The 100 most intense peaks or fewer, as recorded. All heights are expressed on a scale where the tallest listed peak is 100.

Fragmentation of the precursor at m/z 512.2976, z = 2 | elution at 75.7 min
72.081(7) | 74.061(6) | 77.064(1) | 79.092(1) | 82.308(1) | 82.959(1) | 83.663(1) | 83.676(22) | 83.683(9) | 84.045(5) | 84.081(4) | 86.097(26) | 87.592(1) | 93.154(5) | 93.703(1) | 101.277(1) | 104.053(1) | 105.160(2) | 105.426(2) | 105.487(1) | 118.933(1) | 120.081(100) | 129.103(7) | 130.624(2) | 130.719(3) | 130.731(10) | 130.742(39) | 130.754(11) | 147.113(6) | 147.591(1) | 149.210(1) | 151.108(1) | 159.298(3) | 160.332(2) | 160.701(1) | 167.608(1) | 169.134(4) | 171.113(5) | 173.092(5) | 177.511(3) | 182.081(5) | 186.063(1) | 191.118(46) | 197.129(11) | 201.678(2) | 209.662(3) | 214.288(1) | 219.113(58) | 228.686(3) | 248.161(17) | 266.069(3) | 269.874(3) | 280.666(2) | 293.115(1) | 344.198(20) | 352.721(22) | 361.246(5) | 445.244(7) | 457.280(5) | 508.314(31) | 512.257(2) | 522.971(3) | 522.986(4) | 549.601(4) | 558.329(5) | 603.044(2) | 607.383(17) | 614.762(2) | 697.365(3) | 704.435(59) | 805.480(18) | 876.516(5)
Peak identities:
m/z 72.081: immonium V
m/z 74.061: immonium T
m/z 84.081: immonium K-NH3
m/z 86.097: immonium L/I
m/z 120.081: immonium F
m/z 129.103: y1-H2O+
m/z 147.113: y1+
m/z 169.134: int(PV-CO)
m/z 173.092: int(AT)
m/z 191.118: a2+
m/z 197.129: int(PV)
m/z 219.113: b2+
m/z 248.161: y2+
m/z 344.198: int(PVF)
m/z 352.721: y6++
m/z 361.246: y3+
m/z 445.244: int(TPVF)
m/z 457.280: int(PVFI)
m/z 508.314: y4+
m/z 558.329: int(PVFIT)
m/z 607.383: y5+
m/z 704.435: y6+
m/z 805.480: y7+
m/z 876.516: y8+
ID: FATPVFITK
Certainty: almost certain
Formula: C51H78N10O12 | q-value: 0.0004 | Protein match: Solute carrier family 15 member 3 (SLC15A3, Q8IY34) | Observed mass: 1022.581 Da

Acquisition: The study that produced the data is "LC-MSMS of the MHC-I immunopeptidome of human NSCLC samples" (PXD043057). The sample material stems from Homo sapiens. Experimental condition: material: lung tumor tissue; clinical group: non-small cell lung carcinoma; extract: MHC class I immunoprecipitation (W6/32), eluted peptides. A protease was not used on the sample before the peptides were measured. Measurements were performed with orbitrap as the instrument.